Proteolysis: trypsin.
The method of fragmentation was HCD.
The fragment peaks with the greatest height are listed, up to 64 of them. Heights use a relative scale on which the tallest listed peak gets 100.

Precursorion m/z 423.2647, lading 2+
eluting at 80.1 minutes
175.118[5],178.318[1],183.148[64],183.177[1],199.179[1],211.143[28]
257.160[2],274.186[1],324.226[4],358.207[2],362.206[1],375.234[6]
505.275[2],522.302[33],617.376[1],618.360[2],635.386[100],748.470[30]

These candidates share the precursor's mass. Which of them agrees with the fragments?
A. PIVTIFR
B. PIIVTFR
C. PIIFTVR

C, sequence PIIFTVR. Ion types: b and y; matched: 4 for A, 6 for B and 8 for C.

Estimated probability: 99%
Annotation: {"175.12": "y1", "183.15": "a2", "211.14": "b2", "257.16": "y2-NH3", "274.19": "y2", "324.23": "b3", "358.21": "y3-NH3", "362.21": "internal IFT", "375.23": "y3", "505.28": "y4-NH3", "522.30": "y4", "617.38": "y5-H2O", "618.36": "y5-NH3", "635.39": "y5", "748.47": "y6"}